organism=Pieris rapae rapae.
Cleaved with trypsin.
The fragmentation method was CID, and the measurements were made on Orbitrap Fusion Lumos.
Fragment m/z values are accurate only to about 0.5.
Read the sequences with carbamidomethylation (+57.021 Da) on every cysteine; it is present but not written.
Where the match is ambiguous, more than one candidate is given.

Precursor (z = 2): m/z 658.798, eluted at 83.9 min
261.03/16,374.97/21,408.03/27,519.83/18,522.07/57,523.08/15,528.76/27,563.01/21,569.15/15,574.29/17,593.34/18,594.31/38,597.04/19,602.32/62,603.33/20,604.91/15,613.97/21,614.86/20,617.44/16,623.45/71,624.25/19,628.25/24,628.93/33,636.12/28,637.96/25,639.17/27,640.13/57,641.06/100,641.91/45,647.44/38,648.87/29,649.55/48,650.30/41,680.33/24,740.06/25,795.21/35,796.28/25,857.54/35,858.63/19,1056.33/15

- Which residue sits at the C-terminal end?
  Lysine, i.e. K.

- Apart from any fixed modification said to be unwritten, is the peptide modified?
  Yes. Modification list: acetylation on the N-terminus.

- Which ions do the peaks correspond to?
  408.03: y3, 680.33: y6, 795.21: y7, 528.76: y9(2+), 602.32: y10(2+), 374.97: b3, 522.07: b4, 261.03: y2 or b2, 593.34: y5 or y10-H2O(2+), 1056.33: y9 or b9, 649.55: prec-H2O(2+), 523.08: b4+i

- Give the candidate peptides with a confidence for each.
  [Acetyl]-AFNFDSGQFNK (prob. 0.99)

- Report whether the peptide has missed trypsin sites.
  No missed cleavages.